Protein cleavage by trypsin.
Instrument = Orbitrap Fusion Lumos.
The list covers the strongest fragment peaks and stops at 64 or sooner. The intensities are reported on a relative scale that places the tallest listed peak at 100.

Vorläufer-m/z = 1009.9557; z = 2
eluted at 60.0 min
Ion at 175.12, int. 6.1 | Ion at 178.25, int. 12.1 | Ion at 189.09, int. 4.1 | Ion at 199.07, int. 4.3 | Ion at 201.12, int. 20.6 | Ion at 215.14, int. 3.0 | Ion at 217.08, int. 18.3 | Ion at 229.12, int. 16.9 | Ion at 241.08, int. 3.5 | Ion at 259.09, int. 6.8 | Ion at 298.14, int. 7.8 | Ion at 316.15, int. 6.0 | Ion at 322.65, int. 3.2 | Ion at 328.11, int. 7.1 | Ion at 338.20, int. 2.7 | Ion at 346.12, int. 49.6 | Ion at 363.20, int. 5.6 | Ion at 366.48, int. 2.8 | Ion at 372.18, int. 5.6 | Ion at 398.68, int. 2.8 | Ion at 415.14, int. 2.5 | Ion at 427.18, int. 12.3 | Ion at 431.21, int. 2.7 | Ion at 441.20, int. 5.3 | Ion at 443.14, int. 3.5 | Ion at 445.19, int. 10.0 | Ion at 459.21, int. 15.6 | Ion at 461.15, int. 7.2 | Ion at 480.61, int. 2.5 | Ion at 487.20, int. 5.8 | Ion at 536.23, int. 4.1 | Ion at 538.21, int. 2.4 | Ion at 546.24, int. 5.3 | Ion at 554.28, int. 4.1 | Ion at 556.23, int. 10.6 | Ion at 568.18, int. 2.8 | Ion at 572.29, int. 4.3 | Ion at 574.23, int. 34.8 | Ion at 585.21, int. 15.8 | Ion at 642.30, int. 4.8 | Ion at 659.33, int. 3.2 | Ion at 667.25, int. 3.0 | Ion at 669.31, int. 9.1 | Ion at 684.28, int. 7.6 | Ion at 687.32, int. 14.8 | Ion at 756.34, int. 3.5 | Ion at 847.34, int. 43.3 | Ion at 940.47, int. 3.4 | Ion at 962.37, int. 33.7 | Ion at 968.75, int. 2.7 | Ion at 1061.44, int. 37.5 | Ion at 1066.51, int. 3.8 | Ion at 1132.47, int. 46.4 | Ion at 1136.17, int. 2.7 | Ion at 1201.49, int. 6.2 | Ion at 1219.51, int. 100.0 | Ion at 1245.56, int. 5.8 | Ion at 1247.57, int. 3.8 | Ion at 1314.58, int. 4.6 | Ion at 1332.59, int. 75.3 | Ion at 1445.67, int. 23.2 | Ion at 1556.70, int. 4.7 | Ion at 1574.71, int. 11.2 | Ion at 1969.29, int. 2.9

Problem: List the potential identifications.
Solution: {"DISEEILSAVDYVC[Cysteinyl]TSR": "90%"}

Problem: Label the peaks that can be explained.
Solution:
175.12 y1
189.09 internal-TS
199.07 internal-SE-H2O
201.12 a2
217.08 internal-SE
229.12 b2
241.08 internal-EE-H2O
259.09 internal-EE
298.14 b3-H2O
316.15 b3
328.11 internal-SEE-H2O
346.12 internal-SEE
363.20 y3
372.18 internal-EEI
427.18 b4-H2O
445.19 b4
459.21 internal-ISEE
546.24 a5
556.23 b5-H2O
568.18 y4-NH3
574.23 b5
585.21 y4
659.33 a6
667.25 y5-NH3
669.31 b6-H2O
684.28 y5
687.32 b6
847.34 y6
940.47 b9-H2O
962.37 y7
1061.44 y8
1132.47 y9
1201.49 y10-H2O
1219.51 y10
1314.58 y11-H2O
1332.59 y11
1445.67 y12
1556.70 y13-H2O
1574.71 y13

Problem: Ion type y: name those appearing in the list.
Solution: y1, y3, y4, y5, y6, y7, y8, y9, y10, y11, y12 and y13.

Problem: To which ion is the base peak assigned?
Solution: The annotation at m/z 1219.51 is y10, which stands for the last 10 residues (SAVDYVCTSR), charge 1+.

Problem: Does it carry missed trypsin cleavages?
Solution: None present.

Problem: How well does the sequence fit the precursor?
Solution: Error in ppm: -0.2 (calculated m/z 1009.9559).